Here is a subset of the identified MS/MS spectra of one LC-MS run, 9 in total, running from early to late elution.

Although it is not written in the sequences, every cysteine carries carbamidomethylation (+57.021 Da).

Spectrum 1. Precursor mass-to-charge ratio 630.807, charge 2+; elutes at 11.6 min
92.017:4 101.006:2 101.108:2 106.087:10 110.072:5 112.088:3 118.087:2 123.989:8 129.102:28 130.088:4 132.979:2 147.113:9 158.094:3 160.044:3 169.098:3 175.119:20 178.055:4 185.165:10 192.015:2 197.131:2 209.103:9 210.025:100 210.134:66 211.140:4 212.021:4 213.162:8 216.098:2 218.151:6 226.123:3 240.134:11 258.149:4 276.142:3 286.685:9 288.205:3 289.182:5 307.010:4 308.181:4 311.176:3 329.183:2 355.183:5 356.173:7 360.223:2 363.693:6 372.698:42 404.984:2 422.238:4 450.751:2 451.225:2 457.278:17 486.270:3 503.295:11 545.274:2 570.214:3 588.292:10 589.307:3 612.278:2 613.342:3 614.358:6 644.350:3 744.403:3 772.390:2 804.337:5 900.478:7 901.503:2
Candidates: {"KEEGGTSDPAAAK": "90%"}
Peak labels:
- 101.108: a1
- 129.102: y1-18
- 130.088: y1-17
- 147.113: y1
- 218.151: y2
- 240.134: b2-18
- 258.149: b2
- 289.182: y3
- 360.223: y4
- 457.278: y5
- 804.337: b8

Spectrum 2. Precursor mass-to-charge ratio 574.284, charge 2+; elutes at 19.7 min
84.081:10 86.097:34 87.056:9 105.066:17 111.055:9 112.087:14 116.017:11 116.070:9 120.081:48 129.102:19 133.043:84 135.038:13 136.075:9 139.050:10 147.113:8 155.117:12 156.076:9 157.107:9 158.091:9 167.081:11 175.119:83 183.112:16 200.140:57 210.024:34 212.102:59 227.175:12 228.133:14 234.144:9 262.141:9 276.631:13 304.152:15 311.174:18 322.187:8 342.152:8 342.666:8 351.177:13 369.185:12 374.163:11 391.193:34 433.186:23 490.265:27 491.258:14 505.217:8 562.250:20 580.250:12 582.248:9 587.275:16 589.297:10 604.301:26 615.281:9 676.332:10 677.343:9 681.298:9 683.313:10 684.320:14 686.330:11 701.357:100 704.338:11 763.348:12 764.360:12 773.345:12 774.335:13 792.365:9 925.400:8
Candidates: {"NLTGSLGGGEDK": "90%"}
Peak labels:
- 84.081: imm(K-17)
- 86.097: imm(L/I)
- 87.056: a1
- 129.102: y1-18
- 147.113: y1
- 200.140: a2
- 228.133: b2
- 262.141: y2
- 311.174: b3-18
- 505.217: y5
- 562.250: y6

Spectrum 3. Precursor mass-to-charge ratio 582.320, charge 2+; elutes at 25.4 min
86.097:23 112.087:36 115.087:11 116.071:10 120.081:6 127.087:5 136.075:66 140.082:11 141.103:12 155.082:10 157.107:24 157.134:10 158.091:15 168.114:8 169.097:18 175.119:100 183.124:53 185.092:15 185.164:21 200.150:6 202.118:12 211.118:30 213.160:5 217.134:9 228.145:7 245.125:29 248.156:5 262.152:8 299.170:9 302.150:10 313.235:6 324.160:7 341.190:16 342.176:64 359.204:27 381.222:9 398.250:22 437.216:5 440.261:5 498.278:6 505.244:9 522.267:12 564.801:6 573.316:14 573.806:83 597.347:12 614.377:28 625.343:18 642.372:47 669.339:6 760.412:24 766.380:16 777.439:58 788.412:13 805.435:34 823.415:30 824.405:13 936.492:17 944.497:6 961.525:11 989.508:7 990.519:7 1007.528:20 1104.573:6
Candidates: {"RALGPFYPSR": "99%"}
Peak labels:
- 86.097: imm(L/I)
- 112.087: imm(R-17)
- 120.081: imm(F)
- 127.087: internal-GP-28
- 136.075: imm(Y)
- 155.082: internal-GP
- 157.107: y1-18
- 158.091: y1-17
- 175.119: y1
- 185.092: internal-PS
- 200.150: a2
- 211.118: b2-17
- 228.145: b2
- 245.125: y2-17
- 248.156: b5^2+
- 262.152: y2
- 302.150: internal-GPF
- 313.235: a3
- 341.190: y3-18
- 342.176: y3-17
- 359.204: y3
- 381.222: b4-17
- 398.250: b4
- 505.244: y4-17
- 522.267: y4
- 573.316: parent-18^2+
- 573.806: parent-17^2+
- 614.377: a6
- 625.343: b6-17
- 642.372: b6
- 669.339: y5
- 766.380: y6
- 777.439: a7
- 788.412: b7-17
- 805.435: b7
- 823.415: y7
- 936.492: y8
- 961.525: a9
- 989.508: b9
- 990.519: b9 13C
- 1007.528: y9

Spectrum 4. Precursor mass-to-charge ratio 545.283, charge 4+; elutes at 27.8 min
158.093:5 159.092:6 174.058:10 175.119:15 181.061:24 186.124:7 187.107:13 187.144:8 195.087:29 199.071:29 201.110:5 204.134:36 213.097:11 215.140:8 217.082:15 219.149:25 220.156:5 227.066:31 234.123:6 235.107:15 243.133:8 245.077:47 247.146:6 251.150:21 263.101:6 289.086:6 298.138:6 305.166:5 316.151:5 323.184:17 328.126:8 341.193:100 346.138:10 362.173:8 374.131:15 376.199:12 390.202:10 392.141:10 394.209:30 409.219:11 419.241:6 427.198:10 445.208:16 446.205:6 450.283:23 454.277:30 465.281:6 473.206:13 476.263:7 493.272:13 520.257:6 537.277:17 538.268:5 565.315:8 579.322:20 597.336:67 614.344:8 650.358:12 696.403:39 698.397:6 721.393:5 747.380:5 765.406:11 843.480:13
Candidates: {"EYRKPVDWGAASPAIQSFR": "90%"}
Peak labels:
- 158.093: y1-17
- 159.092: imm(W)
- 175.119: y1
- 305.166: y2-17
- 409.219: y3
- 520.257: y4-17
- 537.277: y4
- 650.358: y5
- 721.393: y6

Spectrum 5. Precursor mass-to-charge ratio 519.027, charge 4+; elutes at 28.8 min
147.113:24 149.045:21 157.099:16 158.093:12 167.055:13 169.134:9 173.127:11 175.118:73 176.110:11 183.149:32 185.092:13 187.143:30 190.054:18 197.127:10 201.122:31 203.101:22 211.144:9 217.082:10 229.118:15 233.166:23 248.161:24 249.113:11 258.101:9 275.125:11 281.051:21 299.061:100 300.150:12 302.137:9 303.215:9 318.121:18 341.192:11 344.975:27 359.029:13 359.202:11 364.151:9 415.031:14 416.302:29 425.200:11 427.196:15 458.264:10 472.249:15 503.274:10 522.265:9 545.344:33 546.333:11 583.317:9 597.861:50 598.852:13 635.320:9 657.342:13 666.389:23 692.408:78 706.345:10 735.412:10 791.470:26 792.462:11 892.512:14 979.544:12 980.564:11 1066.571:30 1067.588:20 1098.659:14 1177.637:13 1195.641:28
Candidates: {"TTIFTDAKESSTVFELKR": "99%"}
Peak labels:
- 158.093: y1-17
- 175.118: y1
- 185.092: b2-18
- 203.101: b2
- 303.215: y2
- 364.151: internal-FTD
- 416.302: y3
- 545.344: y4
- 692.408: y5
- 791.470: y6
- 892.512: y7
- 979.544: y8
- 1066.571: y9
- 1177.637: y10-18
- 1195.641: y10

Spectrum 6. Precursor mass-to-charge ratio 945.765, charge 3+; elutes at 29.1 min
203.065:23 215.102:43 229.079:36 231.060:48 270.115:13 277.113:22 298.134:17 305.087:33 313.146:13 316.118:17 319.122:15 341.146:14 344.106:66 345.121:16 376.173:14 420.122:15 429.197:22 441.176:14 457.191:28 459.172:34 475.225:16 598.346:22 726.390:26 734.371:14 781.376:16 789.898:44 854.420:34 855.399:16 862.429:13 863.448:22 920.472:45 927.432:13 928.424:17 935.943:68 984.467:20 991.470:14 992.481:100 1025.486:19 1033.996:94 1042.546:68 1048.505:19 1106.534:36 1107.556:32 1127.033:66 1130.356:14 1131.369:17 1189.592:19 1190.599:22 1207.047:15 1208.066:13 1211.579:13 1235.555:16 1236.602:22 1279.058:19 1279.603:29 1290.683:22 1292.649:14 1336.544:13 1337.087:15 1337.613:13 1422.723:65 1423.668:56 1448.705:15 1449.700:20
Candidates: {"VDSGCWM[Oxidation]LYERPNYQGHQYFLR": "90%"}
Peak labels:
- 215.102: b2
- 341.146: b4-18
- 726.390: y5
- 781.376: y12-17^2+
- 789.898: y12^2+
- 854.420: y13^2+
- 863.448: y6
- 920.472: y7
- 927.432: y14-17^2+
- 935.943: y14^2+
- 992.481: y15^2+
- 1211.579: y9

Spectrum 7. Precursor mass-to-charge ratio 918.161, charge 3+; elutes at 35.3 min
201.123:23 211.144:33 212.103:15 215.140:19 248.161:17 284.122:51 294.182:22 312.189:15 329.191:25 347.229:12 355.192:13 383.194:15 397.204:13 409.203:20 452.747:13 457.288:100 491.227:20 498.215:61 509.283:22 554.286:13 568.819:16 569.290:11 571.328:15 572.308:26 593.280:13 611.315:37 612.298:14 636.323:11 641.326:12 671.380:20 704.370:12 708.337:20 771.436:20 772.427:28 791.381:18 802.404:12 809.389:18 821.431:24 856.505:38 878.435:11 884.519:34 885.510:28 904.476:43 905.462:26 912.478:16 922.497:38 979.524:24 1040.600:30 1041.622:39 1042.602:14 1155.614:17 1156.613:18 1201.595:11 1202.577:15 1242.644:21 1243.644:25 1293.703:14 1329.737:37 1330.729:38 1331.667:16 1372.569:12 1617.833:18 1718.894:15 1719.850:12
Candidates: {"IPADVDPLTITSSLSSDGVLTVNGPRK": "90%"}
Peak labels:
- 211.144: b2
- 284.122: internal-PAD
- 294.182: internal-PLT-18
- 312.189: internal-PLT
- 397.204: b4
- 457.288: y4
- 498.215: internal-PADVD
- 571.328: y5
- 593.280: b6-18
- 611.315: b6
- 771.436: y7
- 821.431: b8
- 884.519: y8
- 904.476: b9-18
- 912.478: parent-17^3+
- 922.497: b9
- 1040.600: y10
- 1329.737: y13
- 1330.729: y13 13C

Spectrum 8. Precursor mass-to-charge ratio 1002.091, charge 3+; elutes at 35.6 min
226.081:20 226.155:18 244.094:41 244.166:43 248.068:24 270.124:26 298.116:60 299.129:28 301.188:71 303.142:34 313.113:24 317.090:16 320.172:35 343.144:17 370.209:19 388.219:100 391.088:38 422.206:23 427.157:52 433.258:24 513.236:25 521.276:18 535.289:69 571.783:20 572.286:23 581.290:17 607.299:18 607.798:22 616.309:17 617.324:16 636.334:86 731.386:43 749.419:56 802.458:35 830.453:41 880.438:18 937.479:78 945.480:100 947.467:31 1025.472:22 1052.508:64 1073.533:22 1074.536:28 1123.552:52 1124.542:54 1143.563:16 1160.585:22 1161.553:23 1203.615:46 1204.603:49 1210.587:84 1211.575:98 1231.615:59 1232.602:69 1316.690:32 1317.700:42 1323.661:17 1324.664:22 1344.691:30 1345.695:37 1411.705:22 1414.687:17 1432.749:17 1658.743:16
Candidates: {"[Gln->pyro-Glu]-QWEICDDYPSLQAM[Oxidation]GWFNNEVGSMK": "90%"}
Peak labels:
- 270.124: a2
- 298.116: b2
- 422.206: y4
- 427.157: b3
- 513.236: y9^2+
- 521.276: y5
- 1025.472: y9
- 1211.575: y10
Likely also present: YRLPSNVDQSALSCSLSADGMLTFSGPK, 3+, precursor 1001.15. Ions: y2 244.166, y3 301.188, b2 320.172, y4 388.219, b3 433.258, y5 535.289, y6 636.334, b6 731.386, y7 749.419, b7 830.453, y9 937.479, b8 945.480, y10 1052.508, b9 1073.533, y13 1323.661, b12 1344.691

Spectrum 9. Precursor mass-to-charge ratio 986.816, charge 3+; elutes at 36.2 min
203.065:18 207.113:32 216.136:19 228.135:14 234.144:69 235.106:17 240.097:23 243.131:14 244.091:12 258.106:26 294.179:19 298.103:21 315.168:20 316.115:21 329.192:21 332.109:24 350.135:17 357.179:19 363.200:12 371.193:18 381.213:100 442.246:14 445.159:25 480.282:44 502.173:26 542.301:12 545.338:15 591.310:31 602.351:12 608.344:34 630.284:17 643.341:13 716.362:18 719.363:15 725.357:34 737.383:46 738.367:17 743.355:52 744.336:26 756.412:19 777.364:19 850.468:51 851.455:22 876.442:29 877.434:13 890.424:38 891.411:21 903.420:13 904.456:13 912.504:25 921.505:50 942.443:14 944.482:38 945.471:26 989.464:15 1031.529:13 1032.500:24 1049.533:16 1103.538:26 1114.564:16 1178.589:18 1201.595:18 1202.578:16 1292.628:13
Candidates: {"[Acetyl]-ASDEGKLFVGGLSFDTNEQALEQVFSK": "99%"}
Peak labels:
- 203.065: internal-SD
- 207.113: internal-SF-28
- 216.136: y2-18
- 228.135: internal-QV
- 234.144: y2
- 235.106: internal-SF
- 240.097: internal-EQ-18
- 244.091: internal-NE
- 258.106: internal-EQ
- 298.103: b3-18
- 315.168: internal-EGK
- 316.115: b3
- 332.109: internal-SDE
- 350.135: internal-SFD
- 357.179: internal-EQV
- 363.200: y3-18
- 371.193: internal-LEQ
- 381.213: y3
- 445.159: b4
- 480.282: y4
- 502.173: b5
- 591.310: y5-17
- 608.344: y5
- 630.284: b6
- 719.363: y6-18
- 725.357: b7-18
- 737.383: y6
- 743.355: b7
- 850.468: y7
- 890.424: b8
- 921.505: y8
- 1103.538: b11
- 1178.589: y10
- 1292.628: y11

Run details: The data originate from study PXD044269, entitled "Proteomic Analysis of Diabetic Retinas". Sample: Mus musculus. The study asks how diabetes changes the retinal proteome and O-glycoproteome in mice. Retinas from streptozotocin-induced diabetic and vehicle-treated control mice were taken 12 weeks after injection and analysed by global GeLC-MS/MS proteomics, with a separate O-glycan enriched workflow. Recorded for this sample: strain: C57BL/6J; material: retina; extract: global proteome (no glycan enrichment). The enzyme used for digestion was trypsin. Instrument = LTQ Orbitrap Velos; fragmentation = HCD.